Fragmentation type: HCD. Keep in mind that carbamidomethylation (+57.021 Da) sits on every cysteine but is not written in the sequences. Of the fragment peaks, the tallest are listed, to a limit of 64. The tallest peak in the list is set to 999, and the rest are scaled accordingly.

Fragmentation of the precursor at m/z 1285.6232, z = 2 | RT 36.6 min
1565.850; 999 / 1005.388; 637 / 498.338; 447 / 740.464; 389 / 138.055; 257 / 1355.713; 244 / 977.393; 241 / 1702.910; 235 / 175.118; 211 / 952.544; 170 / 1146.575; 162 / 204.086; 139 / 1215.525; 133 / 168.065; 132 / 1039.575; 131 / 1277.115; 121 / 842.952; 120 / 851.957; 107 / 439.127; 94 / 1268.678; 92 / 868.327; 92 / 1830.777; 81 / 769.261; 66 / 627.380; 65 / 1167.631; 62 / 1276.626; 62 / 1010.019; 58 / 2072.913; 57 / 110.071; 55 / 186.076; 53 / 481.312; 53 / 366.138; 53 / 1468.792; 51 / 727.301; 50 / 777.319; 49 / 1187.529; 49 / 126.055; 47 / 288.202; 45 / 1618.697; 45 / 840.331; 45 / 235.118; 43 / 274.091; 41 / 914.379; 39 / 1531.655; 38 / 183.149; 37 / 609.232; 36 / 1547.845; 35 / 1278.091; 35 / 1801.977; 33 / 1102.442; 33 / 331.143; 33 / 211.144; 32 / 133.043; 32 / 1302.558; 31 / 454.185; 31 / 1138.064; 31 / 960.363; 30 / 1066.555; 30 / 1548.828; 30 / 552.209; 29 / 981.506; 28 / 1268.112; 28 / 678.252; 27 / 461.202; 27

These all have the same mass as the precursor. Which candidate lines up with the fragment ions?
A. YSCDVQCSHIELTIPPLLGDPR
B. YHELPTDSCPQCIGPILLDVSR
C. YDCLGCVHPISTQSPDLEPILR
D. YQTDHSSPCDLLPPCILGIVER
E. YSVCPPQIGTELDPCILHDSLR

Choice C, YDCLGCVHPISTQSPDLEPILR. b and y ions matched to peaks: 1 for A, 1 for B, 32 for C, 1 for D and 2 for E.

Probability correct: 99%
Fragment assignments: 1565.850 y14, 1005.388 b8, 498.338 y4, 740.464 y6, 1355.713 y12, 977.393 a8, 1702.910 y15, 175.118 y1, 952.544 y8, 1146.575 y20 2+, 1215.525 b10, 1039.575 y9, 1277.115 precursor-NH3 2+, 842.952 y15-H2O 2+, 851.957 y15 2+, 439.127 b3, 1268.678 y11, 868.327 b7, 1830.777 b16, 769.261 b6, 627.380 y5, 1167.631 y10, 1010.019 y18 2+, 2072.913 b18, 110.071 immonium H, 481.312 y4-NH3, 1468.792 y13, 1187.529 a10, 288.202 y2, 1618.697 b14, 840.331 a7, 235.118 int(HP), 1531.655 b13, 183.149 int(PI-CO), 609.232 b5, 1547.845 y14-H2O, 1801.977 y16, 1102.442 b9, 331.143 int(CLG), 211.144 int(PI), 133.043 immonium C(cam), 1302.558 b11, 454.185 int(GCVH), 1138.064 y20-NH3 2+, 1066.555 y19 2+, 1548.828 y14-NH3, 552.209 b4, 981.506 y17 2+